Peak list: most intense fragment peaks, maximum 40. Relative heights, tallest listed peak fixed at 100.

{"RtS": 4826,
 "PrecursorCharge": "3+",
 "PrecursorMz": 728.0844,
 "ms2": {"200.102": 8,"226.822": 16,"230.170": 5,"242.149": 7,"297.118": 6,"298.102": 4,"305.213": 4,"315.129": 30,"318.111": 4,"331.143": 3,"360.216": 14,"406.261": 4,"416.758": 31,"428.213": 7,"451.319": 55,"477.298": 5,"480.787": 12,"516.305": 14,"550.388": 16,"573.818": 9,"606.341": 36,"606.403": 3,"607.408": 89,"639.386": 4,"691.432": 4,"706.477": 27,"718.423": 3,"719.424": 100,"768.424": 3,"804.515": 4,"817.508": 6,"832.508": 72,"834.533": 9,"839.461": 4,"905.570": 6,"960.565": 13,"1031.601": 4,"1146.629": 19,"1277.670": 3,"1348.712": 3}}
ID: [+304.2071]-TAELIQADMAQVGVK[+304.2071]
ID confidence: 0.99
Mods: a TMTpro tag on the N-terminus and a TMTpro tag on K15
Elemental formula: C83[13C]14H166N20[15N]4O29S
Calculated monoisotopic mass: 2181.2324 Da
Precursor error: -0.5 ppm
Backbone bonds with an ion: 14 of 14
Order taken from the database: none
Interpreted peaks: 719.424 = b(4), 607.408 = y(3), 832.508 = b(5), 451.319 = y(1), 606.341 = b(3), 315.129 = int(QAD), 706.477 = y(4), 1146.629 = b(8), 550.388 = y(2), 960.565 = b(6), 834.533 = y(5), 200.102 = int(QA), 428.213 = int(IQAD), 242.149 = int(IQ), 905.570 = y(6), 817.508 = y(5)-17, 477.298 = b(2), 406.261 = b(1), 318.111 = int(ADM), 804.515 = a(5), 1031.601 = b(7), 691.432 = a(4), 305.213 = whole tag, 331.143 = int(MAQ), 1348.712 = b(10), 1277.670 = b(9)

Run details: The protease here was trypsin. Data acquired on Orbitrap Fusion Lumos.